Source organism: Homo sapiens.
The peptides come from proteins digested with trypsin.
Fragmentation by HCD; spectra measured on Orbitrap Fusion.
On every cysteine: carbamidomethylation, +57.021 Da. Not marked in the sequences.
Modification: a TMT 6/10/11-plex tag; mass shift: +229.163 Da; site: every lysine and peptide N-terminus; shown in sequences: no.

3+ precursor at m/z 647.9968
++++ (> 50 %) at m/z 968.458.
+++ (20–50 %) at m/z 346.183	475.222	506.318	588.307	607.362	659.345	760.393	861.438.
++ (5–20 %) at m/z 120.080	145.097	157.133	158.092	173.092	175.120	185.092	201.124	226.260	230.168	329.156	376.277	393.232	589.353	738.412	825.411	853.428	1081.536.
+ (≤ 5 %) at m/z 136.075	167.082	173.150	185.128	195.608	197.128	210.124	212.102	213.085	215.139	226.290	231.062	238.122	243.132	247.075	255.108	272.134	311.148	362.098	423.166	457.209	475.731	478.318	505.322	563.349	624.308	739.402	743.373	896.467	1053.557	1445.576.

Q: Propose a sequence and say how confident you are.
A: YLTMDDLTTALEGNR 99%

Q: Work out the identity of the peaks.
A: [(968.458, "b6"), (607.362, "b3"), (588.307, "y5"), (346.183, "y3"), (506.318, "b2"), (760.393, "y7"), (659.345, "y6"), (861.438, "y8"), (475.222, "y4"), (853.428, "b5"), (393.232, "b1"), (230.168, "cleaved tag"), (589.353, "b3-H2O"), (175.120, "y1"), (738.412, "b4"), (173.092, "int(TA)"), (158.092, "y1-NH3"), (157.133, "int(AL-CO)"), (329.156, "y3-NH3"), (1081.536, "b7"), (145.097, "int(TA-CO)"), (231.062, "int(DD)"), (272.134, "y2-NH3"), (215.139, "int(LT)"), (136.075, "immonium Y"), (478.318, "a2"), (247.075, "int(MD)"), (362.098, "int(MDD)"), (185.128, "int(AL)"), (743.373, "y7-NH3"), (197.128, "int(LT-H2O)"), (243.132, "int(LE)"), (457.209, "y4-H2O")]